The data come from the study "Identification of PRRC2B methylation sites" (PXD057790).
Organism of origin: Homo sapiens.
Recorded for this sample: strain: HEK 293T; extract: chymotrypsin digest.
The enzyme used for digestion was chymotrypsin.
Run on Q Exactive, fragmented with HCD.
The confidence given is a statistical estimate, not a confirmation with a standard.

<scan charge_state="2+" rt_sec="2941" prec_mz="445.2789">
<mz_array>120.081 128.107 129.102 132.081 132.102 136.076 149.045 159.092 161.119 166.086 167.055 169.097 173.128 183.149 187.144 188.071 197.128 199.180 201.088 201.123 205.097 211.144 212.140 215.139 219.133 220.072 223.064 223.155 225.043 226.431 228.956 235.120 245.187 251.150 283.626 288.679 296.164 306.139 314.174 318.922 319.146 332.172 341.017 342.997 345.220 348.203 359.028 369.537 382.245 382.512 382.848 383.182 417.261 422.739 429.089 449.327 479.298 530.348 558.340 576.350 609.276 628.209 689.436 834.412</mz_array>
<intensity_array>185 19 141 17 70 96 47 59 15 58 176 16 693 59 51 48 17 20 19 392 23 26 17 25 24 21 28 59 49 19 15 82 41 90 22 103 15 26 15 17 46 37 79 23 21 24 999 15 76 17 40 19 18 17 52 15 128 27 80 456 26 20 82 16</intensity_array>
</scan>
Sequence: SILPPHIL (99%)
PTMs: none | Molecular formula: C43H72N10O10 | Matched intensity: 40% | Backbone bonds with an ion: 6 of 7 | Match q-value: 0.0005
Assignments: [(132.102, "y1+"), (173.128, "a2+"), (201.123, "b2+"), (245.187, "y2+"), (288.679, "y5++"), (332.172, "int. PPH"), (345.220, "y6++"), (348.203, "int. PHI"), (382.245, "y3+"), (479.298, "y4+"), (576.350, "y5+"), (689.436, "y6+")]